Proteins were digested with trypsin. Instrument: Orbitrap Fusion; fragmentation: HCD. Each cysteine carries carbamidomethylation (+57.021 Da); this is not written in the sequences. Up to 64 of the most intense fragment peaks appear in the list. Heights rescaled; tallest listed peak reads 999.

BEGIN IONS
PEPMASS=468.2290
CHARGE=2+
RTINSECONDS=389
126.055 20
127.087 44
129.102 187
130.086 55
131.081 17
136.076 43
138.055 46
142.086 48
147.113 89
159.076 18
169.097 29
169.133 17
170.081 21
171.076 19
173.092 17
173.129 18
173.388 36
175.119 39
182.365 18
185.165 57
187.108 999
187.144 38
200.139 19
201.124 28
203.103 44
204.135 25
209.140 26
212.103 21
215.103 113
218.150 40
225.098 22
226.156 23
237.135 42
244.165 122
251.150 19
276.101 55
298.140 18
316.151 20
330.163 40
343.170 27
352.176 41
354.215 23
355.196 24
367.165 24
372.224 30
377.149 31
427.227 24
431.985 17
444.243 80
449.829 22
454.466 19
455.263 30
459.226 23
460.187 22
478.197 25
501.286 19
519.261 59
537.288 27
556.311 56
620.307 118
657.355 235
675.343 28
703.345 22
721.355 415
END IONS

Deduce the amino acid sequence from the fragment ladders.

The uncharged mass of the precursor at m/z 468.2290 (2+) is 934.443 Da.

The y ions, taken from the C-terminus, build up from water plus a proton (19.018):
y1 147.113: +128.095 = K
y2 244.165: +97.052 = P
y3 372.224: +128.059 = Q
y4 519.261: +147.037 = M(+15.99)
y5 620.307: +101.046 = T
y6 721.355: +101.048 = T
Subtract the last y ion from the whole peptide (MH+): 214.10 = a mass that would fit D + V

b series read N-terminus first; origin at a proton (1.007):
b2 215.103: +214.096 = a mass that would fit D + V
b3 316.151: +101.048 = T

The steps fix [gap 214.096]TTM(ox)QPK, where a mass stands for residues that they leave open.

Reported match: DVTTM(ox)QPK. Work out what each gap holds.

214.096: DV, 214.095 by calculation
The whole peptide comes to 934.443 Da, against 934.443 measured.

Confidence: 0.99
Ions assigned: 147.113 [y1] | 244.165 [y2] | 372.224 [y3] | 519.261 [y4] | 620.307 [y5] | 721.355 [y6] | 215.103 [b2] | 316.151 [b3] | 129.102 [y1-H2O] | 130.086 [y1-NH3] | 226.156 [y2-H2O] | 354.215 [y3-H2O] | 355.196 [y3-NH3] | 455.263 [y4-CH4SO] | 556.311 [y5-CH4SO] | 657.355 [y6-CH4SO] | 703.345 [y6-H2O] | 352.176 [y6-H2O++] | 298.140 [b3-H2O] | 187.108 [a2] | 459.226 [parent-H2O++] | 173.129 [internal-VT-CO] | 201.124 [internal-VT] | 203.103 [internal-TT] | 276.101 [internal-M(ox)Q] | 377.149 [internal-TM(ox)Q] | 478.197 [internal-TTM(ox)Q]